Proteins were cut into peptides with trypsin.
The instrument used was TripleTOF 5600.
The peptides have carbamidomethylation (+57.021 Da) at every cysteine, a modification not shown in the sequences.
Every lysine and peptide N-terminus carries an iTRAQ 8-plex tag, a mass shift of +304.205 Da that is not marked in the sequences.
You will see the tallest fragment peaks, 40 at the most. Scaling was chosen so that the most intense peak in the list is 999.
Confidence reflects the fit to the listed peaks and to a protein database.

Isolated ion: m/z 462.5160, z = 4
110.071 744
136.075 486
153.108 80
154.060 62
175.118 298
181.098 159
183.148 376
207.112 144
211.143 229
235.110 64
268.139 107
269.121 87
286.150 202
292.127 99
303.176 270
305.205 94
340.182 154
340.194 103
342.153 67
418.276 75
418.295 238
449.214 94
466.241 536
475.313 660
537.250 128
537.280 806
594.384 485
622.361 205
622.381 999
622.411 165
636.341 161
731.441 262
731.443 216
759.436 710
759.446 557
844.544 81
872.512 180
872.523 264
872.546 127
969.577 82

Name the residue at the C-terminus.
R, that is, arginine.

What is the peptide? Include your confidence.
{"LGFHLPLEVAYQR": "99%"}

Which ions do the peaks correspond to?
imm(H) (110.071), imm(Y) (136.075), y1 (175.118), LP-CO internal (183.148), LP internal (211.143), y2-NH3 (286.150), YQ internal (292.127), y2 (303.176), GFH internal (342.153), b1 (418.295), y3-NH3 (449.214), y3 (466.241), b2 (475.313), y4 (537.280), a3 (594.384), b3 (622.381), y5 (636.341), a4 (731.443), b4 (759.446), b5 (872.523), b6 (969.577)

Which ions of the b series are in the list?
b1, b2, b3, b4, b5 and b6.

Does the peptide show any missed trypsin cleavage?
None present.

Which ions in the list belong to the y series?
y1, y2, y3, y4 and y5.

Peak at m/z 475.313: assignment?
m/z 475.313 represents b2, namely the first 2 residues (LG), charge 1+.